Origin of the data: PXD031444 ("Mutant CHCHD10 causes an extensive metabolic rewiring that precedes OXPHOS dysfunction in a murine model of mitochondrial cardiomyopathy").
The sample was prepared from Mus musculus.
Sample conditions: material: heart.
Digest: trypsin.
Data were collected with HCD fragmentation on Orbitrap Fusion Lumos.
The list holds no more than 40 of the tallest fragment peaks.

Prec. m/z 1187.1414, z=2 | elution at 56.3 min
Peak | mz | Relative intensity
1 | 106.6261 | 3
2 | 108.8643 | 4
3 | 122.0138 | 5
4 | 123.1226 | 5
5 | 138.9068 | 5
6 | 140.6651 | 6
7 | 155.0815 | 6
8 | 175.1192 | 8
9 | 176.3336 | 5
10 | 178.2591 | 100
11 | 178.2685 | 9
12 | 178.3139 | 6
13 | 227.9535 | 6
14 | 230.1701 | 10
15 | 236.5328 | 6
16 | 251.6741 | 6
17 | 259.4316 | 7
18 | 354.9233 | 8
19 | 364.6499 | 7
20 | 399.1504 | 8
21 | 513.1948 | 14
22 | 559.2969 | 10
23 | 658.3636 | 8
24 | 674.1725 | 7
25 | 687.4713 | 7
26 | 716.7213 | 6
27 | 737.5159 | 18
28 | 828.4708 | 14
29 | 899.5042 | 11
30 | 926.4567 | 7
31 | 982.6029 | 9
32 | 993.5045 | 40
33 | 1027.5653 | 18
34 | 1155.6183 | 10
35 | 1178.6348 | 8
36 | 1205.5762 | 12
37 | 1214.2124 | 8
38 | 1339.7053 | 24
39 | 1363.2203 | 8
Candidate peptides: {"(tmtpro)-K(tmtpro)MNVSPDVNYEELAR": 0.90}
Formula: C91[13C]14H171N23[15N]4O32S; Intensity explained: 21%; Backbone bonds with an ion: 5 of 14; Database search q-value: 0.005; Source protein: 26S proteasome regulatory subunit 6A (Psmc3, O88685); Neutral mass: 2372.268 Da
Fragment matches:
175.1192  y1
993.5045  y8
1205.5762  y10
737.5159  b1
982.6029  b3
1178.6348  precursor-NH3^2+